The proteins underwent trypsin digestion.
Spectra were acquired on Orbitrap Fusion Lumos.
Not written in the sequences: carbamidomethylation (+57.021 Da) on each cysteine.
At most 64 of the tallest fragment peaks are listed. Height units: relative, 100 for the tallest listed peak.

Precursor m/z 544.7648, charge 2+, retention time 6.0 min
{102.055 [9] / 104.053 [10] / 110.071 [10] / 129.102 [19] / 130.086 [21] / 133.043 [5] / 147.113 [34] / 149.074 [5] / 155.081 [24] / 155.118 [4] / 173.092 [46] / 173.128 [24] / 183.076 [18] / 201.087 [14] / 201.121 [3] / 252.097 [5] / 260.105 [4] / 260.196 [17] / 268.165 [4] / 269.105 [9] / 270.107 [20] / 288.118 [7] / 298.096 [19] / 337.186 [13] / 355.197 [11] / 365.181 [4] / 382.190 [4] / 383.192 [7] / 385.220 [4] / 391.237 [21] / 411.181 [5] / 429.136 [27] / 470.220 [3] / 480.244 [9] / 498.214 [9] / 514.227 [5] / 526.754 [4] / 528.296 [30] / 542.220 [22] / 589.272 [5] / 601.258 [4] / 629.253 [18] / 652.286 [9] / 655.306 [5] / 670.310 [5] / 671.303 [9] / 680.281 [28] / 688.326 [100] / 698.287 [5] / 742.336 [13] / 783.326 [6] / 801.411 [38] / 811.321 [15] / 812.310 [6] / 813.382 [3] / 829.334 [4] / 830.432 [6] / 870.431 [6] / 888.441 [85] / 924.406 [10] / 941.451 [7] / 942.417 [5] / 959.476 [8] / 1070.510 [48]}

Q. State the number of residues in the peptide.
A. 9 residues.

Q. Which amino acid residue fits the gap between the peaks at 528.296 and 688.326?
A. A residue mass of 160.031, that of cysteine (C) with carbamidomethylation, matches the observed gap of 160.030.

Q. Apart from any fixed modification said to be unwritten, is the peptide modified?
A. No, there is none to report.

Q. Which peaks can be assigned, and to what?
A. 147.113 y1, 260.196 y2, 391.237 y3, 528.296 y4, 688.326 y5, 801.411 y6, 888.441 y7, 959.476 y8, 480.244 y8^2, 201.087 b2, 288.118 b3, 698.287 b6, 829.334 b7, 942.417 b8, 129.102 y1-H2O, 130.086 y1-NH3, 671.303 y5-NH3, 870.431 y7-H2O, 183.076 b2-H2O, 270.107 b3-H2O, 383.192 b4-H2O, 680.281 b6-H2O, 811.321 b7-H2O, 924.406 b8-H2O, 102.055 a1, 173.092 a2, 173.128 int SI-CO, 201.121 int SI, 269.105 int HM, 298.096 int CH, 382.190 int HML, 411.181 int ICH, 429.136 int CHM, 498.214 int SICH, 542.220 int ICHM, 104.053 immonium M, 110.071 immonium H, 133.043 immonium C(cam)

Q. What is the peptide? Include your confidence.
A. EASICHMLK 99%

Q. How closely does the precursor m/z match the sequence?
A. Calculated m/z 544.7650 implies an error of -0.4 ppm.

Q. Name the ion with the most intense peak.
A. The peak at m/z 688.326 is y5: the last 5 residues (CHMLK), charge 1+.

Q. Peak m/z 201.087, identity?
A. At m/z 201.087 the ion is b2, which denotes the first 2 residues (EA), charge 1+.